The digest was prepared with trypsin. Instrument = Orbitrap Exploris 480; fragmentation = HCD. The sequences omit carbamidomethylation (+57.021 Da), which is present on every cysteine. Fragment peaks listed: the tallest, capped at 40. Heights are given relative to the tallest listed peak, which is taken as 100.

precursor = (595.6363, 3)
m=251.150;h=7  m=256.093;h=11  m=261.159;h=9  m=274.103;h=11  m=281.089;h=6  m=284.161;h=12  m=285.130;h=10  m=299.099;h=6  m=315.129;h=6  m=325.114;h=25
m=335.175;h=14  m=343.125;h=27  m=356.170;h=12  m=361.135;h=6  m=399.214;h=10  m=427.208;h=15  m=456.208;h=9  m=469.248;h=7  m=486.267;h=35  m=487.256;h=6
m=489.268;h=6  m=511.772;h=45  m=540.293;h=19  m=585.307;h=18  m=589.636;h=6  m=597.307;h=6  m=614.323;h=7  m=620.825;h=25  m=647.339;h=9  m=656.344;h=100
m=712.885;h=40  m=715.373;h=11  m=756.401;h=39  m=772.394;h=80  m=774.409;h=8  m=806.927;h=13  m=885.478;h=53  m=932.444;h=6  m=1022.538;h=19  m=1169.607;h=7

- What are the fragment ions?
  486.267 = y4+, 614.323 = y5+, 715.373 = y6+, 772.394 = y7+, 885.478 = y8+, 1022.538 = y9+, 511.772 = y9++, 1169.607 = y10+, 585.307 = y10++, 620.825 = y11++, 656.344 = y12++, 712.885 = y13++, 756.401 = y14++, 806.927 = y15++, 274.103 = b3+, 361.135 = b4+, 647.339 = y12-H2O++, 256.093 = b3-H2O+, 343.125 = b4-H2O+, 456.208 = b5-H2O+, 589.636 = p-H2O+++, 251.150 = int. HL, 356.170 = int. AFH, 427.208 = int. AAFH

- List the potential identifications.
  1. GDTSIAAFHLGTQPVDR | confident

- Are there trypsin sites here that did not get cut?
  None.